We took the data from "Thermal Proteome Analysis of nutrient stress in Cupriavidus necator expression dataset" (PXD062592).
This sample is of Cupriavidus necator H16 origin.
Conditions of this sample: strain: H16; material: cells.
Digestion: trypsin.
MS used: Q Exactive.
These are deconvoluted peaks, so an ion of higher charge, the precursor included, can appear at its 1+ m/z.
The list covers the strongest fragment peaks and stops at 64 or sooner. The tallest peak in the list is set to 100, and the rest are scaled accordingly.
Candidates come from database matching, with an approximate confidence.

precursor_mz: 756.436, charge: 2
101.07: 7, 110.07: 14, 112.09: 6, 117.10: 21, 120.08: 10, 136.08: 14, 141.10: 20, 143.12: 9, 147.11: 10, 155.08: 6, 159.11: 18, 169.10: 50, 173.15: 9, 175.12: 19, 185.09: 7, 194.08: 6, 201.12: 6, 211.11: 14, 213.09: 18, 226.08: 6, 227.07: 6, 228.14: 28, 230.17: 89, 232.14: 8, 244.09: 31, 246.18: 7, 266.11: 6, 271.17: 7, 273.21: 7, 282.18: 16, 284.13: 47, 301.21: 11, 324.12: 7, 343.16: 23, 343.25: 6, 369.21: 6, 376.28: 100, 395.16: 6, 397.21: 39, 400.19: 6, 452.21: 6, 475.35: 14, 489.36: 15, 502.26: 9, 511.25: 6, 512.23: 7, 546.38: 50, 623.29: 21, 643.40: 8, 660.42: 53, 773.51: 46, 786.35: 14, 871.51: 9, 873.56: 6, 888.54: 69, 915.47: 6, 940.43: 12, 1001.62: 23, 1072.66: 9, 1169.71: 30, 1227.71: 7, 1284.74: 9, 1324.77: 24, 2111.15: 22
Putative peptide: VQDPAIDLNGIK(+229.16), 99%
Modifications: a TMT 6/10/11-plex tag on K12 | From protein: DUF5666 domain-containing protein (H16_A0496, Q0KEC5) | Protein positions: 160-171 | Protein's organism: Cupriavidus necator | Precursor neutral mass: 1510.857 Da | Stretches of unproven order: V1-Q2
Ions assigned:
101.07,immonium Q
141.10,internal PA-28
169.10,internal PA
185.09,internal DP-28
211.11,b2-17
213.09,internal DP
228.14,b2
230.17,cleaved tag
244.09,internal QD
282.18,internal PAI
284.13,internal DPA
343.16,b3
376.28,y1
397.21,internal DPAI
400.19,internal DLNG
489.36,y2
511.25,b5
546.38,y3
643.40,y4-17
660.42,y4
773.51,y5
871.51,y6-17
888.54,y6
1001.62,y7
1072.66,y8
1169.71,y9
1284.74,y10